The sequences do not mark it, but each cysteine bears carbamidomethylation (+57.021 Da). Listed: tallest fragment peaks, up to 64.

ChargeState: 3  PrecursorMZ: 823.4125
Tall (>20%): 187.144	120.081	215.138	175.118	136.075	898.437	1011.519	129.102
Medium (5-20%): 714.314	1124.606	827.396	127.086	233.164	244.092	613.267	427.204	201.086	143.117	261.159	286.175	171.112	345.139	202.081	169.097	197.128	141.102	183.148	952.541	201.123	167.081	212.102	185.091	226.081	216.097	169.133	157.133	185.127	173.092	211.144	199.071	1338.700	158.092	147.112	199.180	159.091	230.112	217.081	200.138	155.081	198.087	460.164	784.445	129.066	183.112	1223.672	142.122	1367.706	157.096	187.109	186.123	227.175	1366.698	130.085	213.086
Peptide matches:
- TLAENSGLDTQDVIIALTGEHDR: very strong, 99%
Elemental formula: C103H170N30O40 | Intensity explained: 61% | Cleavages seen: 12 of 22 | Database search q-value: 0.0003 | Order not shown by the fragments: T1-L2, E4-Q11, G19-E20, H21-D22
Labelled peaks:
internal GL-CO	143.12
internal LA-CO	157.13
y1-NH3	158.09
internal GL	171.11
internal AE-CO	173.09
y1	175.12
internal LA	185.13
a2	187.14
b2-H2O	197.13
internal DT-H2O	199.07
internal II-CO	199.18
internal AE	201.09
internal NS	202.08
internal TQ-H2O	212.10
b2	215.14
internal EN-CO	216.10
internal DT	217.08
internal EN-H2O	226.08
internal II	227.18
internal TQ	230.11
internal EN	244.09
b3	286.18
internal DTQ	345.14
y3	427.20
internal DTQD	460.16
y5	613.27
y6	714.31
y7	827.40
y8	898.44
y9	1011.52
y10	1124.61
y11	1223.67
y12	1338.70

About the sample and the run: Digestion: trypsin. Fragmentation | HCD.